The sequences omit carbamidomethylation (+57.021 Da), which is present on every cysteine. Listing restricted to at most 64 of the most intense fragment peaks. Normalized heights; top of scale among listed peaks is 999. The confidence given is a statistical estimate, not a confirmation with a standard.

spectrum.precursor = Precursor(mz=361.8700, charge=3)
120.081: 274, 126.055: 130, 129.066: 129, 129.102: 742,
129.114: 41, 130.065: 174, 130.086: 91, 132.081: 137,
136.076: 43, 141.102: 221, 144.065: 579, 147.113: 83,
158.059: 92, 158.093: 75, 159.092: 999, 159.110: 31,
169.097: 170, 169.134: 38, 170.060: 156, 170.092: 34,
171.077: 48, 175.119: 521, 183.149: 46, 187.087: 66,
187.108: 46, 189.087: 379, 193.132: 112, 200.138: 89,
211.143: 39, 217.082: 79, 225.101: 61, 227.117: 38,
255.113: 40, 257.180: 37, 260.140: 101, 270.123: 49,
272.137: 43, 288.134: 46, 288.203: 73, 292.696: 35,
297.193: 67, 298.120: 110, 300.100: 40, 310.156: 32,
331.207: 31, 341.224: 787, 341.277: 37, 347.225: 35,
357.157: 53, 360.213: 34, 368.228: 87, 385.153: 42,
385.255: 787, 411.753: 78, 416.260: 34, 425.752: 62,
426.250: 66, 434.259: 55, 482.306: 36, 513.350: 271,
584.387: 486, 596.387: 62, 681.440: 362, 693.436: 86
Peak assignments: 175.119 y1 +R | 288.203 y2 +I | 385.255 y3 +P | 193.132 y3++ | 513.350 y4 +K | 257.180 y4++ | 584.387 y5 +A | 292.696 y5++ | 681.440 y6 +P | 341.224 y6++ | 434.259 y7++ +W | 217.082 b2 +DT | 158.093 y1-NH3 | 368.228 y3-NH3 | 425.752 y7-NH3++ | 385.153 b3-H2O | 189.087 a2 | 141.102 internal PA-CO | 169.097 internal PA | 183.149 internal PI-CO | 200.138 internal AK | 211.143 internal PI | 260.140 internal TW-CO | 270.123 internal TW-H2O | 288.134 internal TW | 297.193 internal PAK | 129.114 Imm-R | 159.092 Imm-W | 426.250 y7-NH3++ iso1
Match: DTWPAKPIR
Estimated confidence: confident
Modified residues: none; Calculated mass: 1082.5873 Da; Bonds covered: 7 of 8; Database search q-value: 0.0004; Residues whose order the peaks leave open: D1-T2

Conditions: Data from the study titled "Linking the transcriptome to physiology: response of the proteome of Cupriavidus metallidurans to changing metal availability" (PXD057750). The origin of the sample is Cupriavidus metallidurans CH34. Sample conditions: medium: Tris-buffered mineral salt medium with sodium gluconate. Cleavage enzyme: trypsin. The measurements used Orbitrap Exploris 480 as the mass spectrometer and HCD for fragmentation.